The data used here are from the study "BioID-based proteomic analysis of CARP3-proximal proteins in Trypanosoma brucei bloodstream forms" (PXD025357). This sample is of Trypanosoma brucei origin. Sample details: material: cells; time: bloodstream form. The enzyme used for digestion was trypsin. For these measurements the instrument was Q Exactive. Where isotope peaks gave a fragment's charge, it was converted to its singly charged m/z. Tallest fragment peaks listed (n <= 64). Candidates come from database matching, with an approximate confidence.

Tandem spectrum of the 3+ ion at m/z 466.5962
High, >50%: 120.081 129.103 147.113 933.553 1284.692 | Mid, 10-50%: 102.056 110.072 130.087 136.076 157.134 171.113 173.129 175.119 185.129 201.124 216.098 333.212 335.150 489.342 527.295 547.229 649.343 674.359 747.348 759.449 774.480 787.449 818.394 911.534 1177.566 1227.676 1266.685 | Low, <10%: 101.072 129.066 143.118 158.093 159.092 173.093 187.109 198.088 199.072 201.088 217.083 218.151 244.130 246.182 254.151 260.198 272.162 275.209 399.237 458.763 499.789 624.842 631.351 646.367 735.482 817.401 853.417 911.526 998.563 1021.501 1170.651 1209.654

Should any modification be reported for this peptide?
No modifications to list.

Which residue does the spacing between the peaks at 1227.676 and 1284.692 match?
The distance between the peaks is 57.016, which fits the residue mass of glycine (G), 57.021.

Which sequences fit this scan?
IGGTASHTLQVSVK (almost certain)

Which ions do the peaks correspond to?
Q immonium 101.072, H immonium 110.072, y1-18 129.103, y1-17 130.087, a2 143.118, y1 147.113, b2 171.113, internal GGT-18 198.088, internal GGT 216.098, y2 246.182, y5-17^2 272.162, y3 333.212, y9^2 499.789, y7 774.480, y8 911.534, y9 998.563, y11 1170.651, y12-18 1209.654, y12 1227.676, y13-18 1266.685, y13 1284.692

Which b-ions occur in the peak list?
b2.

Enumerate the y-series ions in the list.
y1, y2, y3, y7, y8, y9, y11, y12 and y13.

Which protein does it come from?
CHAT domain-containing protein (Tb10.70.5860, Q38C46), residues 652 to 665.